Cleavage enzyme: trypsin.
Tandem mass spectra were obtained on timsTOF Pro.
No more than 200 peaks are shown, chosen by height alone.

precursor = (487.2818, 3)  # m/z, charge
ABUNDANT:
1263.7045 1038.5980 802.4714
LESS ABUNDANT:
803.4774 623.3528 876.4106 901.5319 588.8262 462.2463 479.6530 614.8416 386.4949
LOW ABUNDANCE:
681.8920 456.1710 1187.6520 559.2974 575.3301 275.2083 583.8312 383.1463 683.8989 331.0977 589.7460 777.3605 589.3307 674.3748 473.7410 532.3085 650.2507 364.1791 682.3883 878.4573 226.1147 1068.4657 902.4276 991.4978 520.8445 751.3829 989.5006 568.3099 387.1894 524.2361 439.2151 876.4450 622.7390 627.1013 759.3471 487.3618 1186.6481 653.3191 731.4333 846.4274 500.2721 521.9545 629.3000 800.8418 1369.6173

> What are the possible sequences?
{"PVPQHVADEVIKK": "very high"}

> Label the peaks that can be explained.
m/z 1263.70: y11
m/z 1038.60: y9
m/z 802.47: y7
m/z 803.48: y7 iso1
m/z 623.35: y11-H2O(2+)
m/z 901.53: y8
m/z 462.25: internal VPQH
m/z 681.89: y12(2+)
m/z 559.30: b5
m/z 275.21: y2
m/z 583.83: y10(2+)
m/z 682.39: y12(2+) iso1
m/z 731.43: y6

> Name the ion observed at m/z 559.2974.
The peak at m/z 559.2974 comes from b5, that is, the first 5 residues (PVPQH), charge 1+.

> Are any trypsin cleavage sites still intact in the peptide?
No cut occurred after K12, so the count is 1.

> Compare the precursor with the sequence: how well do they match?
Since the calculated m/z is 487.2804, the error works out to +2.8 ppm.

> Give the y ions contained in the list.
y2, y6, y7, y8, y9, y10, y11 and y12.